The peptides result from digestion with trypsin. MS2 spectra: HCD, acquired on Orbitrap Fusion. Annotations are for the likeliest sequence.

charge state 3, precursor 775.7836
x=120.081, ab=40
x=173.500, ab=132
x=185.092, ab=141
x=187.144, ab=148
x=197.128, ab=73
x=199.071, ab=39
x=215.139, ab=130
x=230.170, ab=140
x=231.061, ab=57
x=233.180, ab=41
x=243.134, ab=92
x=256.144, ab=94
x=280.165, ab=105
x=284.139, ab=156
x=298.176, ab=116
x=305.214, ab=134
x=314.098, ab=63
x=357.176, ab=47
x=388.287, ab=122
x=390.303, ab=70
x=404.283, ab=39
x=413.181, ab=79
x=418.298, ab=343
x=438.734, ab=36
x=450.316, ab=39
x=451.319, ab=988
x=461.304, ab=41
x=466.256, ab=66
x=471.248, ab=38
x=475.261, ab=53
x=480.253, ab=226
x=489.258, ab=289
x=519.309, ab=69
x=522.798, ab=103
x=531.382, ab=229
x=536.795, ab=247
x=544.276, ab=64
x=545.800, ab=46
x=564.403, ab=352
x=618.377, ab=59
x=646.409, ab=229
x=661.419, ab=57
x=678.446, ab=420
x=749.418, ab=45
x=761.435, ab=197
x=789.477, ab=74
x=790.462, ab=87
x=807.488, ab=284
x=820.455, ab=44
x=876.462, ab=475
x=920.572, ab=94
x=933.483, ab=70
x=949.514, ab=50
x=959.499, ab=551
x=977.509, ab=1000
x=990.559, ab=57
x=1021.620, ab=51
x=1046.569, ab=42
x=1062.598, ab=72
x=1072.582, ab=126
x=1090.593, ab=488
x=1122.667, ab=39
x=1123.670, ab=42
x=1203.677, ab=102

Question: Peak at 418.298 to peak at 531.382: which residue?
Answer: It works out to 113.084, which fits leucine or isoleucine (L/I) (residue mass 113.084).

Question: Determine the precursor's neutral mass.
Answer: 2324.329 Da, obtained as 3 × (m/z − 1.00728).

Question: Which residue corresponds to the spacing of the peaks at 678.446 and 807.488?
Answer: It works out to 129.042, which fits glutamate (E) (residue mass 129.043).

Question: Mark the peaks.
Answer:
m/z 451.32: y1 +K[TMTpro]
m/z 564.40: y2 +L
m/z 678.45: y3 +N
m/z 807.49: y4 +E
m/z 920.57: y5 +L
m/z 1021.62: y6 +T
m/z 1122.67: y7 +T
m/z 618.38: y8^2+ +I
m/z 418.30: b1 +[TMTpro]-I
m/z 531.38: b2 +L
m/z 646.41: b3 +D
m/z 761.44: b4 +D
m/z 876.46: b5 +D
m/z 977.51: b6 +T
m/z 1090.59: b7 +I
m/z 1203.68: b8 +I
m/z 661.42: y3-NH3
m/z 789.48: y4-H2O
m/z 790.46: y4-NH3
m/z 959.50: b6-H2O
m/z 1072.58: b7-H2O
m/z 390.30: a1
m/z 949.51: a6
m/z 1062.60: a7
m/z 187.14: internal TI-CO
m/z 197.13: internal TI-H2O
m/z 215.14: internal TI
m/z 231.06: internal DD
m/z 243.13: internal LE
m/z 357.18: internal LEN
m/z 305.21: intact tag
m/z 1123.67: y7 isotope

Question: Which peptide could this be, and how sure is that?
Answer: [TMTpro]-ILDDDTIITTLENLK[TMTpro] - 0.99